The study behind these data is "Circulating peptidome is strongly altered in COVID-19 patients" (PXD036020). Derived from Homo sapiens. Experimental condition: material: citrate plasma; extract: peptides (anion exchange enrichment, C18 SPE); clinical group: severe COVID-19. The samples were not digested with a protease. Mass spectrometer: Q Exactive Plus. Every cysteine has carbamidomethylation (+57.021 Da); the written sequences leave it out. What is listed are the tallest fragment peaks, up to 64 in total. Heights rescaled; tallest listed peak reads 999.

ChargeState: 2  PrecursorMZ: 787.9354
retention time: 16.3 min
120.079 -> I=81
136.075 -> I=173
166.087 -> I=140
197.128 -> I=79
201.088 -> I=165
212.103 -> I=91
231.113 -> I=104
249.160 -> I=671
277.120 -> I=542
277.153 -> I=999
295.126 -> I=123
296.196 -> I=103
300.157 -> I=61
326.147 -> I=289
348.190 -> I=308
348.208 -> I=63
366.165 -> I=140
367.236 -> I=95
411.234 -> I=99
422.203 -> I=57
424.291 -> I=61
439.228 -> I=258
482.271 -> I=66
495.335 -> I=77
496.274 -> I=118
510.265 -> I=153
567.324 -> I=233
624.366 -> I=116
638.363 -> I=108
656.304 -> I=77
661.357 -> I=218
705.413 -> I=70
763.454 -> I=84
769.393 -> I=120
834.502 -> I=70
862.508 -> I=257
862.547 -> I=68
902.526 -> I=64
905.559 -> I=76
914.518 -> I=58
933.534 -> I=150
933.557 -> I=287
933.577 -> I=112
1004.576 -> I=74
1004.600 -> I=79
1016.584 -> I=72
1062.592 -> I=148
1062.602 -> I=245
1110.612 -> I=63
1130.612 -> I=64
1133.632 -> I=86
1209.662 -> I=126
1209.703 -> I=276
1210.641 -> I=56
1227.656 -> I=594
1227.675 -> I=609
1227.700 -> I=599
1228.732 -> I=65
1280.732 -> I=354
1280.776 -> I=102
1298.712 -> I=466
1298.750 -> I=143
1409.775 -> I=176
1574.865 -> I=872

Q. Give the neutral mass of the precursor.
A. 1573.856 Da, calculated as (m/z − 1.00728) × 2.

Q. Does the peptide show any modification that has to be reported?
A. Nope.

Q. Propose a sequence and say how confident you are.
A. YLAPNNLKPVVAEF
Confidence in the match: 0.99

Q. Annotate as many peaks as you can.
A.
- 120.079: Imm-F
- 136.075: Imm-Y
- 166.087: y1
- 197.128: int(PV)
- 201.088: int(AE)
- 212.103: int(PN)
- 249.160: a2
- 277.120: y2-H2O
- 277.153: b2
- 295.126: y2
- 296.196: int(PVV)
- 300.157: int(VAE)
- 326.147: int(PNN)
- 348.190: b3
- 366.165: y3
- 367.236: int(PVVA)
- 424.291: int(KPVV)
- 439.228: int(PNNL)
- 496.274: int(PVVAE)
- 567.324: int(PNNLK)
- 656.304: b6-NH3
- 661.357: y6
- 769.393: b7-NH3
- 902.526: y8
- 914.518: b8
- 1016.584: y9
- 1110.612: b10
- 1130.612: y10
- 1209.662: y11-H2O
- 1209.703: b11
- 1210.641: y11-NH3
- 1227.675: y11
- 1280.732: b12
- 1298.712: y12
- 1409.775: b13
- 1574.865: prec